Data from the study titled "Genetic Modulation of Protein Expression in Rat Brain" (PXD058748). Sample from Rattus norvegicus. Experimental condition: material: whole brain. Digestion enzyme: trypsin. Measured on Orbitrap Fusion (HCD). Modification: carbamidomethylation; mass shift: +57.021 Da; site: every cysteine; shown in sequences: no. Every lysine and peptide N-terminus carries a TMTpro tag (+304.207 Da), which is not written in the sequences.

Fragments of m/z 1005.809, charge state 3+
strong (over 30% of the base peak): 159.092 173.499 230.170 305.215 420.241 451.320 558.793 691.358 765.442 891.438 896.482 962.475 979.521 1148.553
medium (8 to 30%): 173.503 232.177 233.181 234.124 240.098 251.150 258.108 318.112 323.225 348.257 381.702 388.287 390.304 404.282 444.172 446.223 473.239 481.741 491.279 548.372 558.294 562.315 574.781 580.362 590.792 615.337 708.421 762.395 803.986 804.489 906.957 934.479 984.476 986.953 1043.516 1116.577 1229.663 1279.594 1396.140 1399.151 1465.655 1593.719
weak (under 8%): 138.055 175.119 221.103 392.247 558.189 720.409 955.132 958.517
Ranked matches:
1) DAAEAEAWMGEQELHM(ox)MGQEK (confidence 98%)
Modified residues: oxidation on M16
Formula: C115[13C]14H201N29[15N]4O43S3
Calculated mass: 3014.4069 Da
Bond coverage: 18 of 20
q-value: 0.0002
Protein: Spectrin beta chain, non-erythrocytic 2 (Sptbn2, Q9QWN8)
Residues: 1596-1616
Organism: Rattus norvegicus
Observed mass: 3014.405 Da
Order taken from the database: G10-E11, E13-L14
Assigned peaks:
- 159.092: W immonium
- 240.098: internal-EQ-H2O
- 251.150: internal-LH
- 258.108: internal-EQ
- 305.215: cleaved tag
- 318.112: internal-MGE
- 392.247: a1
- 420.241: b1
- 444.172: internal-GEQE
- 451.320: y1
- 491.279: b2
- 558.793: y7-CH4SO^2
- 562.315: b3
- 580.362: y2
- 590.792: y7^2
- 691.358: b4
- 708.421: y3
- 762.395: b5
- 765.442: y4
- 891.438: b6
- 896.482: y5
- 934.479: a7
- 962.475: b7
- 979.521: y6-CH4SO
- 984.476: prec-CH4SO^3
- 986.953: b15^2
- 1043.516: y6
- 1116.577: y7-CH4SO
- 1148.553: b8
- 1229.663: y8-CH4SO
- 1279.594: b9
- 1465.655: b11
- 1593.719: b12